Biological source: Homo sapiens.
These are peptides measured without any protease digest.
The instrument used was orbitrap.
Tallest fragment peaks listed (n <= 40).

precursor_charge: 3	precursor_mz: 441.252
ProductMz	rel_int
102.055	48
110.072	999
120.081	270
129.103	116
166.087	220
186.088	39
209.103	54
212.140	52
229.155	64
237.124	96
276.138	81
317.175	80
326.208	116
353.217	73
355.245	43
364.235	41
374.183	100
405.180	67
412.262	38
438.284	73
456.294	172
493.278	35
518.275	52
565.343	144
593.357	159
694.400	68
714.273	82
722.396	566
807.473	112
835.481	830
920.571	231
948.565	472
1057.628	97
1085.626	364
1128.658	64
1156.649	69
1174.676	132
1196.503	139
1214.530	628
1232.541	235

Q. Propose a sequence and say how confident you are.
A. RVVTHELIHAF
Certainty: 99%

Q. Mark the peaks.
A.
- y_1, 166.09
- y_2, 237.12
- y_3, 374.18
- b_3, 355.25
- b_4, 456.29
- b_5, 593.36
- b_6, 722.40
- b_7, 835.48
- b_8, 948.57
- b_9, 1085.63
- b_2-NH3(2+), 120.08
- b_4-H2O, 438.28
- a_6, 694.40
- a_8, 920.57
- a_9, 1057.63
- internal HA, 209.10
- internal LIH, 364.24
- internal HELI, 493.28
- Imm-E, 102.06
- Imm-H, 110.07